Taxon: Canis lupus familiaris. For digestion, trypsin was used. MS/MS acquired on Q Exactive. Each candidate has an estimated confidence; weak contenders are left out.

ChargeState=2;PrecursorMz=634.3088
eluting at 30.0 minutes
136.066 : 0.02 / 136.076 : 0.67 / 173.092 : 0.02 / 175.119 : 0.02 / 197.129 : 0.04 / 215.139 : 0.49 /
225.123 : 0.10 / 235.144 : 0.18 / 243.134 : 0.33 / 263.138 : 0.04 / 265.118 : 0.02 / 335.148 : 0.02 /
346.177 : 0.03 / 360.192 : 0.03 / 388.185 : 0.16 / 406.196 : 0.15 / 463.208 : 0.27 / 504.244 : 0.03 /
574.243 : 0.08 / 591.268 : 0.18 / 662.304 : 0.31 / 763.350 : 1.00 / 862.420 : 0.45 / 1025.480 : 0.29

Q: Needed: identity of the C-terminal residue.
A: Arginine [R].

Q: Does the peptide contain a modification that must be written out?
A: Yes. Modification(s): carbamidomethylation on C10.

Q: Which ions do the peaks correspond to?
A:
mz,ion
136.076,Imm-Y
173.092,int. TA
175.119,y1
215.139,a2
225.123,b2-H2O
235.144,int. YV-CO
243.134,b2
263.138,int. YV
335.148,y2
388.185,b3-H2O
406.196,b3
463.208,y4
504.244,y9-H2O²⁺
574.243,y5-NH3
591.268,y5
662.304,y6
763.350,y7
862.420,b8
1025.480,y9

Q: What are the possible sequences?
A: ELYVTAQGAC(cam)R (99%)

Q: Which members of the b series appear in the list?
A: b2, b3 and b8.